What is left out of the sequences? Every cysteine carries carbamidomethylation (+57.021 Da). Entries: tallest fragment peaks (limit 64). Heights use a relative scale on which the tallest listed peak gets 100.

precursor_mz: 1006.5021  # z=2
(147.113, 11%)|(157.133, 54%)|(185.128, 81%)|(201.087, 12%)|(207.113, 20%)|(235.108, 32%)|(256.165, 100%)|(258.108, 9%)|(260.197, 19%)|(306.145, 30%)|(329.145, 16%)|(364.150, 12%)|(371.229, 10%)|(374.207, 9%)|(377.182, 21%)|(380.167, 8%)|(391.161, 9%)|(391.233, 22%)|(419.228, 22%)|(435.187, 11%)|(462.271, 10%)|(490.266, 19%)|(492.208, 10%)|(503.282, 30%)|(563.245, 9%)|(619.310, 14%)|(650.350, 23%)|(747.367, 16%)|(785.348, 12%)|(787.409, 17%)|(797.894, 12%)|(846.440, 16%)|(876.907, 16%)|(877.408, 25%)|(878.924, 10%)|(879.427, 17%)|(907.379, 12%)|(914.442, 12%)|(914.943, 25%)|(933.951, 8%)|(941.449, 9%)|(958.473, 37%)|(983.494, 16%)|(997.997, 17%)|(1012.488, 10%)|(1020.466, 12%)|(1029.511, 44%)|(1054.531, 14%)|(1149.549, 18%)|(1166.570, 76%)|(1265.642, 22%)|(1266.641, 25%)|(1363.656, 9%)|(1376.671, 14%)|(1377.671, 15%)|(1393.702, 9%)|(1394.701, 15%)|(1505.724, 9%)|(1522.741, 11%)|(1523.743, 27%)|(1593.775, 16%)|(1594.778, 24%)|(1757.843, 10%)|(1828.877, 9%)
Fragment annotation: y1 +K = 147.113, y2 +L = 260.197, y4 +NE = 503.282, y5 +F = 650.350, y6 +H = 787.409, y8 +GN = 958.473, y9 +A = 1029.511, y10 +H = 1166.570, y11 +V = 1265.642, y12 +Q = 1393.702, y13 +E = 1522.741, y14 +A = 1593.775, y15++ +Y = 878.924, y16++ +A = 914.442, b2 +AI = 185.128, b3 +A = 256.165, b4 +Y = 419.228, b5 +A = 490.266, b6 +E = 619.310, b7 +Q = 747.367, b8 +V = 846.440, b9 +H = 983.494, b10 +A = 1054.531, b16++ = 876.907, y3-H2O = 371.229, y8-NH3 = 941.449, y9-NH3 = 1012.488, y10-NH3 = 1149.549, y12-NH3 = 1376.671, y13-NH3 = 1505.724, a2 = 157.133, a4 = 391.233, a5 = 462.271, parent-NH3++ = 997.997, int. AE = 201.087, int. AY-CO = 207.113, int. AY = 235.108, int. EQ = 258.108, int. AYA = 306.145, int. AEQ = 329.145, int. YAE = 364.150, int. HAGN = 380.167, int. FNE = 391.161, int. AYAE = 435.187, int. YAEQ = 492.208, b16++ 13C = 877.408, y15++ 13C = 879.427, y16++ 13C = 914.943, y11 13C = 1266.641, y12-NH3 13C = 1377.671, y12 13C = 1394.701, y14 13C = 1594.778
Plausible peptides:
1. AIAYAEQVHAGNHFNELK (prob. 0.99)
Mods: none | Formula: C90H134N26O27 | Calculated mass: 2010.9912 Da | Intensity explained: 88% | Cleavages seen: 14 of 17 | Precursor neutral mass: 2010.990 Da

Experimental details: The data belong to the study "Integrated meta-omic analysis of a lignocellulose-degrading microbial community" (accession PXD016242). Conditions of this sample: organism: SEM1b microbial consortium (Ruminiclostridium thermocellum, Coprothermobacter proteolyticus, Methanothermobacter thermautotrophicus and others); material: cells from culture; medium: spruce cellulose medium; time: 13 h. Proteins were proteolysed with trypsin. Acquired on Q Exactive with HCD.